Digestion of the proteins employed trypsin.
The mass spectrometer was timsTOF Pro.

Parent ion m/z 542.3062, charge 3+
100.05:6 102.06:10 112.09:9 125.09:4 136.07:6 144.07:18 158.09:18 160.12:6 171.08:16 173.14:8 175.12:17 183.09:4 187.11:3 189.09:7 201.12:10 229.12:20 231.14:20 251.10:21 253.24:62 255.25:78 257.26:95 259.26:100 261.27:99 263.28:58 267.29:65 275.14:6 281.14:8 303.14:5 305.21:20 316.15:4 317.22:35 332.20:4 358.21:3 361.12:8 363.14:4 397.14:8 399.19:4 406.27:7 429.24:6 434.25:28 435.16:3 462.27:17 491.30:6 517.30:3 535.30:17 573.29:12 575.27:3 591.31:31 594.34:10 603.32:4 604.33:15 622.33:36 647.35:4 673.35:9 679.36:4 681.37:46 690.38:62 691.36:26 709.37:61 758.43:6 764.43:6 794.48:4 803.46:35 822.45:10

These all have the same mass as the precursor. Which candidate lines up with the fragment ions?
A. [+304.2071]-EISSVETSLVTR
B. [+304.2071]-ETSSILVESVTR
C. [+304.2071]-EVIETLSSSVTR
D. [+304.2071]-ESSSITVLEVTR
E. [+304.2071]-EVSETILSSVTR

Candidate B: [+304.2071]-ETSSILVESVTR. Ion matches (b and y): 2 for A, 10 for B, 3 for C, 2 for D and 3 for E.

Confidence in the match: confident, 99%
Fragment ions: y1 +R at 175.12, y4 +SVT at 462.27, y5 +E at 591.31, y6 +V at 690.38, y7 +L at 803.46, b1 +[+304.2071]-E at 434.25, b2 +T at 535.30, b3 +S at 622.33, b4 +S at 709.37, b5 +I at 822.45, y1-NH3 at 158.09, y3-NH3 at 358.21, y5-H2O at 573.29, y6-NH3 at 673.35, b2-H2O at 517.30, b3-H2O at 604.33, b4-H2O at 691.36, a3 at 594.34, a4 at 681.37, int(VES) at 316.15, whole tag at 305.21